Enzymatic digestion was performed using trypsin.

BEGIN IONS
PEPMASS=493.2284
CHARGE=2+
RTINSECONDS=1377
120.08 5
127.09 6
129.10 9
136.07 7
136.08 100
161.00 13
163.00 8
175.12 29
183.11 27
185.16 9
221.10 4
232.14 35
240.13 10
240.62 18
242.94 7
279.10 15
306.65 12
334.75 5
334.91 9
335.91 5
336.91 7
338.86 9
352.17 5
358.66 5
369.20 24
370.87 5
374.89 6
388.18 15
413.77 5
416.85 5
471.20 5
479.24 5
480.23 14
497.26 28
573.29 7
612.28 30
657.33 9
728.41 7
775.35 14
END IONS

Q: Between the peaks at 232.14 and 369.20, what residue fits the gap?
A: They sit 137.06 apart, and that matches histidine (H) (residue mass 137.06).

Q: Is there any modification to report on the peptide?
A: Yes, it is modified: cyclisation to pyroglutamate on the N-terminus.

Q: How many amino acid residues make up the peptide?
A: It contains 8 residues.

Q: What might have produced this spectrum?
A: [Gln->pyro-Glu]-QVYDQHGR (confidence 0.99)

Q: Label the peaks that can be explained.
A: {"imm Y": 136.08, "y1": 175.12, "a2": 183.11, "y2": 232.14, "y4-NH3++": 240.62, "int. YD": 279.10, "y5++": 306.65, "y3-NH3": 352.17, "y3": 369.20, "y6++": 388.18, "y4-H2O": 479.24, "y4-NH3": 480.23, "y4": 497.26, "y5": 612.28, "y6": 775.35}